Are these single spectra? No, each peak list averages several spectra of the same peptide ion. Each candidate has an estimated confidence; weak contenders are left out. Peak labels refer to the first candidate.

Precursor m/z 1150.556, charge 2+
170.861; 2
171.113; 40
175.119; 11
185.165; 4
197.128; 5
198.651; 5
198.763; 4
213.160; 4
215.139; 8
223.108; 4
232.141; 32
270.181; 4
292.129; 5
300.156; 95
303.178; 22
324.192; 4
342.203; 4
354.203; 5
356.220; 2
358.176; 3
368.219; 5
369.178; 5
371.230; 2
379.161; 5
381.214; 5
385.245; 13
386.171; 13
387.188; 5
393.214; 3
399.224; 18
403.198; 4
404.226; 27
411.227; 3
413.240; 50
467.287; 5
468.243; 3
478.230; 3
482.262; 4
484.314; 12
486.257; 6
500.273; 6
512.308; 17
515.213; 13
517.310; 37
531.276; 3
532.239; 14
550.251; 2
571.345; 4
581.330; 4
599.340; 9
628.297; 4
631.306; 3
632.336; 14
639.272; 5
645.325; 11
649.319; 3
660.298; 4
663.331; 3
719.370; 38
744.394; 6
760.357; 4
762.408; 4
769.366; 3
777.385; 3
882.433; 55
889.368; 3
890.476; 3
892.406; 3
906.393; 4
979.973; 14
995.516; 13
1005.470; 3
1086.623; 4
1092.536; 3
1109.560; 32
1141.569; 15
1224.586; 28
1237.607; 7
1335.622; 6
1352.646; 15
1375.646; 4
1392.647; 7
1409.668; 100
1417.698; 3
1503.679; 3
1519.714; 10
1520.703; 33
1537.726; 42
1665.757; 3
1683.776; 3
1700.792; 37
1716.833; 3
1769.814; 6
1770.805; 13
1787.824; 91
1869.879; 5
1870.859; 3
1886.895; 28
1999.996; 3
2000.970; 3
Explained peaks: y1 (175.119) | y2 (232.141) | y3 (303.178) | y4 (404.226) | y5 (517.310) | y6 (632.336) | y7 (719.370) | y8 (882.433) | y9 (995.516) | y10 (1109.560) | y11 (1224.586) | y12 (1352.646) | y13 (1409.668) | y18 (2000.970) | b2 (171.113) | b3 (300.156) | b4 (413.240) | b5 (512.308) | b6 (599.340) | b7 (762.408) | y10-NH3 (1092.536) | y12-NH3 (1335.622) | y13-NH3 (1392.647) | y14-H2O (1520.703) | y15-H2O (1683.776) | y16-H2O (1770.805) | y17-H2O (1869.879) | y17-NH3 (1870.859) | b6-H2O (581.330) | b7-H2O (744.394) | a4 (385.245) | a5 (484.314) | a6 (571.345) | internal IV-CO (185.165) | internal LT-H2O (197.128) | internal IV (213.160) | internal LT (215.139) | internal EIV-H2O (324.192) | internal EIV (342.203) | internal IEI (356.220) | internal NIYS (478.230)
Top hit: GIEIVSYQ[Deamidated]GQDNIYSDLTAGR (prob. 99%)
Molecular formula: C99H154N26O37
Calculated mass: 2299.0968 Da
Protein: Histidine-binding periplasmic protein (hisJ, P0AEU0)
Location: 156-176

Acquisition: This sample is of Escherichia coli origin. Fragmentation | HCD.